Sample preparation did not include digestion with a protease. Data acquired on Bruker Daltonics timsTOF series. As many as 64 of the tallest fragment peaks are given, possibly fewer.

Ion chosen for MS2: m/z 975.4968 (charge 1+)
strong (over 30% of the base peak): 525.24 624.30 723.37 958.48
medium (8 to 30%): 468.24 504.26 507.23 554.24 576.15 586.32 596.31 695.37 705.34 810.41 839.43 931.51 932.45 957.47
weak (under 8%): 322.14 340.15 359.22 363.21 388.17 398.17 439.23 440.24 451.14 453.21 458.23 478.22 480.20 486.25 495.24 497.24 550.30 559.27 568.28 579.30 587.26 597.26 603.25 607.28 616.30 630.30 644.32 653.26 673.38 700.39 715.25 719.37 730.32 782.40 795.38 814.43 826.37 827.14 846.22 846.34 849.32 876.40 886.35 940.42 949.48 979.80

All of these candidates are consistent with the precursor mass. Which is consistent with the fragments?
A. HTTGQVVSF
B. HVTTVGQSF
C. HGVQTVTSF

HTTGQVVSF, listed as A.

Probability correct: 90%
Labelled peaks: 340.15 (b3), 388.17 (int. TTGQ), 497.24 (a5), 507.23 (b5-H2O), 525.24 (b5), 579.30 (y5), 596.31 (a6), 607.28 (b6-NH3), 624.30 (b6), 695.37 (a7), 705.34 (b7-H2O), 719.37 (y7-H2O), 723.37 (b7), 810.41 (b8), 957.47 (prec-H2O), 958.48 (prec-NH3)